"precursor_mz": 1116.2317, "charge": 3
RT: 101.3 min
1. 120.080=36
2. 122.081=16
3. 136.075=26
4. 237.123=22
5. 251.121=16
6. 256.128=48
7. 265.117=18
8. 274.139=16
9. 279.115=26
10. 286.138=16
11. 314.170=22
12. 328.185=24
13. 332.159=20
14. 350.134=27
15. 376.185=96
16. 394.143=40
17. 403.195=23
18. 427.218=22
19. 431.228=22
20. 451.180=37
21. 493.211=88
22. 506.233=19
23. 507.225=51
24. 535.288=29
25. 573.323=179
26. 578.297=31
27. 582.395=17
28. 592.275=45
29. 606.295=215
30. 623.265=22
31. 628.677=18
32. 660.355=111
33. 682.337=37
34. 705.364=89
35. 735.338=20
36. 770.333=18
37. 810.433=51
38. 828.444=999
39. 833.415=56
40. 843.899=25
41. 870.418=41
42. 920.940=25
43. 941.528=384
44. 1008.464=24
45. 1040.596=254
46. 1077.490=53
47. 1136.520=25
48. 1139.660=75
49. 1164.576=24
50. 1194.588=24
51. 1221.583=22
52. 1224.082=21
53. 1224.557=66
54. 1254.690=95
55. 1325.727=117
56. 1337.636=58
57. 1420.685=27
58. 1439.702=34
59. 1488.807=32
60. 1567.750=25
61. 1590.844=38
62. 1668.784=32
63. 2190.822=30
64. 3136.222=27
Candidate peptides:
  LDFMVVQDEFLTFTATYADVVLPASPSLEK: secure
Modifications: none; Molecular formula: C155H236N32O48S; Calculated mass: 3345.6730 Da; Matched intensity: 83%; Cleavages seen: 16 of 29
Peak annotations:
1. 120.080=36 imm F
2. 122.081=16 ?
3. 136.075=26 imm Y
4. 237.123=22 internal TY-CO
5. 251.121=16 internal FM-CO
6. 256.128=48 internal PAS
7. 265.117=18 internal TY
8. 274.139=16 internal TAT
9. 279.115=26 internal FM
10. 286.138=16 internal ADV
11. 314.170=22 internal DVV
12. 328.185=24 ?
13. 332.159=20 ?
14. 350.134=27 internal YAD
15. 376.185=96 b3
16. 394.143=40 internal DFM
17. 403.195=23 ?
18. 427.218=22 internal PSLE
19. 431.228=22 ?
20. 451.180=37 internal TYAD
21. 493.211=88 internal DFMV
22. 506.233=19 ?
23. 507.225=51 b4
24. 535.288=29 ?
25. 573.323=179 y5
26. 578.297=31 a5
27. 582.395=17 ?
28. 592.275=45 ?
29. 606.295=215 b5
30. 623.265=22 ?
31. 628.677=18 ?
32. 660.355=111 y6
33. 682.337=37 ?
34. 705.364=89 b6
35. 735.338=20 ?
36. 770.333=18 ?
37. 810.433=51 y8-H2O
38. 828.444=999 y8
39. 833.415=56 b7
40. 843.899=25 ?
41. 870.418=41 ?
42. 920.940=25 ?
43. 941.528=384 y9
44. 1008.464=24 ?
45. 1040.596=254 y10
46. 1077.490=53 b9
47. 1136.520=25 ?
48. 1139.660=75 y11
49. 1164.576=24 ?
50. 1194.588=24 ?
51. 1221.583=22 ?
52. 1224.082=21 ?
53. 1224.557=66 b10
54. 1254.690=95 y12
55. 1325.727=117 y13
56. 1337.636=58 b11
57. 1420.685=27 b12-H2O
58. 1439.702=34 ?
59. 1488.807=32 ?
60. 1567.750=25 b13-H2O
61. 1590.844=38 ?
62. 1668.784=32 b14-H2O
63. 2190.822=30 ?
64. 3136.222=27 ?

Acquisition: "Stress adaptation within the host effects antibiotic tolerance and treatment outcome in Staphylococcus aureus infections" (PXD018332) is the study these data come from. This one is from Staphylococcus aureus. Conditions of this sample: extract: insoluble protein fraction, trypsin digest. The digest was prepared with trypsin. These spectra were measured on Q Exactive.